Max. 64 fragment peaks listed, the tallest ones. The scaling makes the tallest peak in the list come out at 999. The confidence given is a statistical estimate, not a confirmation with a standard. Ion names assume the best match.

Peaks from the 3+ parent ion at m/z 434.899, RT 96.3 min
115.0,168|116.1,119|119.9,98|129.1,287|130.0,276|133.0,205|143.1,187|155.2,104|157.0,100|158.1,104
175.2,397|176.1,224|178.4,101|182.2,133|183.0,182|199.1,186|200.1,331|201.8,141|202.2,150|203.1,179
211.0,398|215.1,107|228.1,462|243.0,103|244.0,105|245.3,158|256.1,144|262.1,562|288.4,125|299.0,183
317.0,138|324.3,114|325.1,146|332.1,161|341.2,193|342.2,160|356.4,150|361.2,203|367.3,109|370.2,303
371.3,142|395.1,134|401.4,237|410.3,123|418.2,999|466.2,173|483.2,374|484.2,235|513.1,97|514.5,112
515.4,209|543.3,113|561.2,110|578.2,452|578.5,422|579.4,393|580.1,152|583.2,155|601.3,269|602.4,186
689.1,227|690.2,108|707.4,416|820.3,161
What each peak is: b2 at 143.1; y1-NH3 at 158.1; y1 at 175.2; a3 at 228.1; b3 at 256.1; y2 at 262.1; y3 at 361.2; b4 at 370.2; y4 at 418.2; b5-NH3 at 466.2; b5 at 483.2; y5 at 578.2; y6 at 707.4
Interpretation: AALNLLEC[Carbamidomethyl]GVSR (0.99)
Calculated monoisotopic mass: 1301.6762 Da; Share of listed intensity explained: 35%; Bonds covered: 10 of 11; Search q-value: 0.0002; From protein: Peptidoglycan recognition protein 1 (Pglyrp1, O88593); Taxon: Mus musculus; Measured neutral mass: 1301.675 Da; Order not fixed by the main ion series: none

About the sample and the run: The sample was prepared from Mus musculus. The digestion used trypsin. The fragment scans are low resolution (about ±0.5 m/z).